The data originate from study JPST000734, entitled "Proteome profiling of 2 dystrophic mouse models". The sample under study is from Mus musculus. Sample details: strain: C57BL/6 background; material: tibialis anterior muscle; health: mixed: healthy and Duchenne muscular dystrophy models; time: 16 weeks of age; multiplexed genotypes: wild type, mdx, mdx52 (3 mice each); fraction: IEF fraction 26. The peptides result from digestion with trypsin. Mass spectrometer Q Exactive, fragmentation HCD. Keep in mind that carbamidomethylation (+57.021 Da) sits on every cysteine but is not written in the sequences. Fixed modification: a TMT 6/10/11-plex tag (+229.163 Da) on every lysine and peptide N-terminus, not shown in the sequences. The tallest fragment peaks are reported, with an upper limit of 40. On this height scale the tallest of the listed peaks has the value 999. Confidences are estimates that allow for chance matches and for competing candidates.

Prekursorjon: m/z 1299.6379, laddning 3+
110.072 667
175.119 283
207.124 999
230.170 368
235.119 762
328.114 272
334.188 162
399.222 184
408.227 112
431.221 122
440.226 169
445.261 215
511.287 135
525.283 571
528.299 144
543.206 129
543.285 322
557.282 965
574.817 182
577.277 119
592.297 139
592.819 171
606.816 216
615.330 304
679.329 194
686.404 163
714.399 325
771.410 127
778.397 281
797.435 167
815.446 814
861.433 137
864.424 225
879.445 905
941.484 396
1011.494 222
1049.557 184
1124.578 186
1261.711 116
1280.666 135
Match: TGGM[+15.9949]SVTPHVLPDDSQLDTYEQGVLFSSLCLER (prob. 90%)
Modifications: oxidation on M4
Chemical formula: C165[13C]4H267N42[15N]O58S2
Calculated mass: 3895.8811 Da
Precursor mass error: +2.8 ppm
Intensity explained: 63%
Cleavages seen: 13 of 32
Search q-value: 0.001
From protein: Presequence protease, mitochondrial (Pitrm1, Q8K411)
Organism: Mus musculus
Precursor neutral mass: 3895.892 Da
Order taken from the database: T1-G3, P8-H9, L11-Q22, G23-V24, S27-L29, C30-E32
Marked peaks:
y1 175.119
y4 577.277
y7 864.424
y8 1011.494
y9 1124.578
y11 1280.666
b3 445.261
b4 592.297
b5 679.329
b6 778.397
b7 879.445
b9++ 557.282
b10++ 606.816
b4-CH4SO 528.299
b5-CH4SO 615.330
b6-CH4SO 714.399
b7-CH4SO 815.446
b7-H2O 861.433
b9-CH4SO 1049.557
b11-CH4SO 1261.711
int(PDD) 328.114
int(PHV) 334.188
int(PDDSQ) 543.206
immonium H 110.072
intact tag 230.170